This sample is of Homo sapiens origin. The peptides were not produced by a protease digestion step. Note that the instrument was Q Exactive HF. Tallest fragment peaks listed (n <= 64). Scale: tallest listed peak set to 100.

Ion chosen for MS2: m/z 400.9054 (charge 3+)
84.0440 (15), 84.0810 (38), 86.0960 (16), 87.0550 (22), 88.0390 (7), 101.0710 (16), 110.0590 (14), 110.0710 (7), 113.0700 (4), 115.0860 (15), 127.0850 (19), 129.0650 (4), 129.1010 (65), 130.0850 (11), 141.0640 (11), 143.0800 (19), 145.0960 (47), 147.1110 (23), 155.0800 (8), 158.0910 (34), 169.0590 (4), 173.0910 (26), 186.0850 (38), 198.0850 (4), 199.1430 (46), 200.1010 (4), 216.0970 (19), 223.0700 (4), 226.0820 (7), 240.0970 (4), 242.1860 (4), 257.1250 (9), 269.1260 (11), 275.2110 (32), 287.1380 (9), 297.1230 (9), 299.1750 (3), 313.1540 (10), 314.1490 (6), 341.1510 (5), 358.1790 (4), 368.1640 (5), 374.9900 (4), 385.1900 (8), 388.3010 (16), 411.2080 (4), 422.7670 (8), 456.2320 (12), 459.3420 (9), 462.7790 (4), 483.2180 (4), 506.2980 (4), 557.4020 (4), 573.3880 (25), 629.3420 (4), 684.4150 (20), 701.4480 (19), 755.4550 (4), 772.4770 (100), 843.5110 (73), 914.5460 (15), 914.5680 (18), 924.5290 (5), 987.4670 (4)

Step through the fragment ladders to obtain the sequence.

The neutral mass is 1199.694 Da for the 3+ precursor at m/z 400.9054.

Reading from the C-terminal end, the y series starts at water plus a proton (19.018):
y1 147.1110: +128.0932 = K
y2 275.2110: +128.1000 = K
y3 388.3010: +113.0900 = L/I
y4 459.3420: +71.0410 = A
y5 573.3880: +114.0460 = N
y6 701.4480: +128.0600 = Q
y7 772.4770: +71.0290 = A
y8 843.5110: +71.0340 = A
y9 914.5460: +71.0350 = A
Final y -> MH+: 286.16 = residues not identified by this step

In the b series, reading runs from the N-terminus and begins at a proton (1.007):
b2 173.0910: +172.0837 = maybe A + T; order not shown
b3 287.1380: +114.0470 = N
b4 358.1790: +71.0410 = A

So far the sequence reads [172.0837 Da]NAAAQNALKK, with masses in place of the unread parts. L is written for L/I.

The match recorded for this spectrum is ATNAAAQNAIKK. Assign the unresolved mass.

172.0837 = AT (calculated 172.085)
Total: 1199.662 Da calculated, 1199.694 Da from the precursor.

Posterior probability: 99%
Annotated peaks: Q-NH3 immonium (84.0440), K-NH3 immonium (84.0810), L/I immonium (86.0960), N immonium (87.0550), Q immonium (101.0710), internal AA-CO (115.0860), y1-H2O+ (129.1010), y1-NH3+ (130.0850), internal AA (143.0800), a2+ (145.0960), y1+ (147.1110), b2-H2O+ (155.0800), b2+ (173.0910), internal AQ (200.1010), internal TN (216.0970), internal IK (242.1860), internal NAA (257.1250), b3-H2O+ (269.1260), y2+ (275.2110), b3+ (287.1380), internal NAI (299.1750), internal AQN (314.1490), b4-NH3+ (341.1510), b4+ (358.1790), internal AAQN (385.1900), y3+ (388.3010), b5-H2O+ (411.2080), y4+ (459.3420), b6-NH3+ (483.2180), y10-NH3++ (506.2980), y5+ (573.3880), y6-NH3+ (684.4150), y6+ (701.4480), y7-NH3+ (755.4550), y7+ (772.4770), y8+ (843.5110), y9+ (914.5460)